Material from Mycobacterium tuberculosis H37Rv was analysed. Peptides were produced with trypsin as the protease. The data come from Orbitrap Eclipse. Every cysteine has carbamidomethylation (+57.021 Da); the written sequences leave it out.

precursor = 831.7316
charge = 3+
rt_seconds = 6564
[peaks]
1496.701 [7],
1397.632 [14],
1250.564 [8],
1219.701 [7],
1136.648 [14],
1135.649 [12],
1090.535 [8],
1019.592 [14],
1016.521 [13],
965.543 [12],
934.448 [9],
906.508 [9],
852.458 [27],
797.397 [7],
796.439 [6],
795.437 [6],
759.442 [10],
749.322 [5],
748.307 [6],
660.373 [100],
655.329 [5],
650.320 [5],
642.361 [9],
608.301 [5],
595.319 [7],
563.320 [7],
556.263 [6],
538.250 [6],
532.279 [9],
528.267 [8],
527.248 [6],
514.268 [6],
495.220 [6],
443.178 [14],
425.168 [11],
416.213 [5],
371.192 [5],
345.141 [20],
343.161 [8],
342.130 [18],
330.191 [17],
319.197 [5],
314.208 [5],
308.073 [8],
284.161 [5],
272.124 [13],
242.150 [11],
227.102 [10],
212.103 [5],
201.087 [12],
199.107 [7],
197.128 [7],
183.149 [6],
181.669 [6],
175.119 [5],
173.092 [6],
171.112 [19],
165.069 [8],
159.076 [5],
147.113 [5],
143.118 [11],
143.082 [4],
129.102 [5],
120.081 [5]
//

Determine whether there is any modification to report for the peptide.
Negative.

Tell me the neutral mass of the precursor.
2492.173 Da, from (m/z − 1.00728) × 3.

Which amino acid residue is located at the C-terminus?
Lysine [K].

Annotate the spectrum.
147.113 → y1 +K
319.197 → y3 +TA
650.320 → y6 +MAE
934.448 → y8 +HF
1090.535 → y10 +GV
1250.564 → y11 +C
1397.632 → y12 +F
1496.701 → y13 +V
171.112 → b2 +VA
242.150 → b3 +A
371.192 → b4 +E
129.102 → y1-H2O
143.118 → a2
120.081 → F immonium

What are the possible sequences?
VAAEAPEDTIVFCGVHFMAETAK - confident
Looks chimeric with: TGADVSIIFVPPTFAK, 2+, precursor 831.96. Ions: b2 159.076, b4 345.141, y5 563.320, y6 660.373, y7 759.442, y8 906.508, y9 1019.592, y11 1219.701